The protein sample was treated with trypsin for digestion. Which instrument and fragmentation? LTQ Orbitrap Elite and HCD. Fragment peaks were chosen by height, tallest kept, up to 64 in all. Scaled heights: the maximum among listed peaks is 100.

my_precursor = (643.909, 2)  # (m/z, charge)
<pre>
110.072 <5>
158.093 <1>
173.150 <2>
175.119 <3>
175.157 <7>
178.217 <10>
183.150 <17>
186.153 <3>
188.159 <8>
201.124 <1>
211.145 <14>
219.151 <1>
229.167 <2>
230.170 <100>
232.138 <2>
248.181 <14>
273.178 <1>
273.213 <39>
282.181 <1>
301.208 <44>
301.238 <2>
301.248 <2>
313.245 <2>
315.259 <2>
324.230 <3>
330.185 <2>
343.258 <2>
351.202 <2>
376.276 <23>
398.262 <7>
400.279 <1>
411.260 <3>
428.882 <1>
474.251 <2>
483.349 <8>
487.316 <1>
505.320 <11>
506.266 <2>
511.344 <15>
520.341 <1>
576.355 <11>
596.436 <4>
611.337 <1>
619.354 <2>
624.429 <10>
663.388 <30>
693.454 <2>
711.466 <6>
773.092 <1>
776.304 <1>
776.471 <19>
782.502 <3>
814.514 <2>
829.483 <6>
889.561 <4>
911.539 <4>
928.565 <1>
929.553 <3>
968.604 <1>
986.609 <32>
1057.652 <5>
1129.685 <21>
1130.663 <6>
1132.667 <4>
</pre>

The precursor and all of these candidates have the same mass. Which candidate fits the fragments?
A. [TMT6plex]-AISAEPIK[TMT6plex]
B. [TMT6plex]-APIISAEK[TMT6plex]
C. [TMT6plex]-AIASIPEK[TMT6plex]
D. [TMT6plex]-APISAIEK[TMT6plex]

Best fit: B
Series b and y, matched ions: 4 for A, 14 for B, 6 for C and 10 for D.

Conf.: 0.99
Fragment matches: y1 376.276; y2 505.320; y3 576.355; y4 663.388; y5 776.471; y6 889.561; y7 986.609; b1 301.208; b2 398.262; b3 511.344; b4 624.429; b5 711.466; b6 782.502; b7 911.539; y7-H2O 968.604; b5-H2O 693.454; a1 273.213; a3 483.349; a4 596.436; PI-CO internal 183.150; IS internal 201.124; PI internal 211.145; PII internal 324.230; PIIS internal 411.260; PIISAE internal 611.337; tag ion 230.170